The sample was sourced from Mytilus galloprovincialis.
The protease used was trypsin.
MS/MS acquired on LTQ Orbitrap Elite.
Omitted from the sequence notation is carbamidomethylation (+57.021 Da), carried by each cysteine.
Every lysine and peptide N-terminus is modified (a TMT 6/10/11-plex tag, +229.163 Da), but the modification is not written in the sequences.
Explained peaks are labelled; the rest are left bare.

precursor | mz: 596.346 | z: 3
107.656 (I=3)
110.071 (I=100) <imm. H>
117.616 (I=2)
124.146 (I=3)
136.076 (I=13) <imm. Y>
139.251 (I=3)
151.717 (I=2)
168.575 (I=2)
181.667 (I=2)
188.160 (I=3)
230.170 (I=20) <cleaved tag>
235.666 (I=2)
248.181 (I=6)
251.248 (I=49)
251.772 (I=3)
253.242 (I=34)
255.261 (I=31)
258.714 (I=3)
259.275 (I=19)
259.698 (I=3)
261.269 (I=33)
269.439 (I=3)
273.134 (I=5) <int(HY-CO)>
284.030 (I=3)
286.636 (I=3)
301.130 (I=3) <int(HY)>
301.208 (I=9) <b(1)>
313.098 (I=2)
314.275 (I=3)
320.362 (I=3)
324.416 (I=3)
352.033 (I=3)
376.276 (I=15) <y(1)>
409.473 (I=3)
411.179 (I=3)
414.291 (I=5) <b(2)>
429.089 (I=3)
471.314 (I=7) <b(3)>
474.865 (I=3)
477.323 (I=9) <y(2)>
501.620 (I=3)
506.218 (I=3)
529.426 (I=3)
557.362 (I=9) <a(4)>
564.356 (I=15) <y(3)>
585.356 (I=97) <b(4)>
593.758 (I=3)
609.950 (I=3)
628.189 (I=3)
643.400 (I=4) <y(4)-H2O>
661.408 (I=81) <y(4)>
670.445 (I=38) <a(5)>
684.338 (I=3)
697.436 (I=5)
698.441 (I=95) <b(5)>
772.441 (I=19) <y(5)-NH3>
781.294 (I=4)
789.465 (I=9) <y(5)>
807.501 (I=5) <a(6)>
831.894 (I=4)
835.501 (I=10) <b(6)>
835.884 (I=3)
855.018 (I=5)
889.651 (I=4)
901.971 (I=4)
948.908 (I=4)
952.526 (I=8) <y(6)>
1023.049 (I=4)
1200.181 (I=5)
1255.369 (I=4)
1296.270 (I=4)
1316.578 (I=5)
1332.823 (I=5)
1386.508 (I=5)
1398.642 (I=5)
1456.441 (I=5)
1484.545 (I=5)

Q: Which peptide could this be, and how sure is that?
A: AIGNIHYQPSTK
Posterior probability: 0.99